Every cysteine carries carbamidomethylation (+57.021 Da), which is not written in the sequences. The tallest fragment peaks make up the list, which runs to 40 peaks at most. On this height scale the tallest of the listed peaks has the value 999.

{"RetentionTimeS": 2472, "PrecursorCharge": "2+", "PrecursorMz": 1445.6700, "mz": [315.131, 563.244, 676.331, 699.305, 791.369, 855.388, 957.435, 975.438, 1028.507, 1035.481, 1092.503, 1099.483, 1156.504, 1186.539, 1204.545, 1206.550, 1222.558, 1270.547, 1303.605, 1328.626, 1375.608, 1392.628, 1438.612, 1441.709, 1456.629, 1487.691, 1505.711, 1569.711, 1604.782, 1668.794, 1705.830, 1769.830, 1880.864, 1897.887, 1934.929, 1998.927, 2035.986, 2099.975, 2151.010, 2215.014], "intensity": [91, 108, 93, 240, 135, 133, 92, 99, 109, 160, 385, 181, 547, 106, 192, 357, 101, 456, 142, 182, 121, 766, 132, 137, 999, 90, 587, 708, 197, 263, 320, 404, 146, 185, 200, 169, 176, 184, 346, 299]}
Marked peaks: {"internal-NEA": 315.131, "b5": 563.244, "b6": 676.331, "y5": 699.305, "y7": 855.388, "b9-H2O": 975.438, "y9-CH4SO": 1035.481, "y10-CH4SO": 1092.503, "y9": 1099.483, "y10": 1156.504, "b11-H2O": 1204.545, "y11-CH4SO": 1206.550, "b11": 1222.558, "y11": 1270.547, "b12-H2O": 1303.605, "y12-CH4SO": 1392.628, "y12-H2O": 1438.612, "y12": 1456.629, "y13-CH4SO": 1505.711, "y13": 1569.711, "y14-CH4SO": 1604.782, "y14": 1668.794, "y15-CH4SO": 1705.830, "y15": 1769.830, "y16-NH3": 1880.864, "y16": 1897.887, "y17-CH4SO": 1934.929, "y17": 1998.927, "y18-CH4SO": 2035.986, "y18": 2099.975, "y19-CH4SO": 2151.010, "y19": 2215.014}
Match: TFNEALDTTQTVIWNGPM[+15.9949]GVFEM[+15.9949]EK [very high, 99%]
Modifications: oxidation on M18 and oxidation on M23
Theoretical neutral mass: 2889.3201 Da
Share of listed intensity explained: 91%
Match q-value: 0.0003
Source protein: Phosphoglycerate kinase 1, chloroplastic (PGK1, Q9LD57)
Residues: 382-406
Species: Arabidopsis thaliana

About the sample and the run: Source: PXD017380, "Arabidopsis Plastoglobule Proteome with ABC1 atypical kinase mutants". Sample species: Arabidopsis thaliana. The peptides result from digestion with trypsin. The data come from Q Exactive.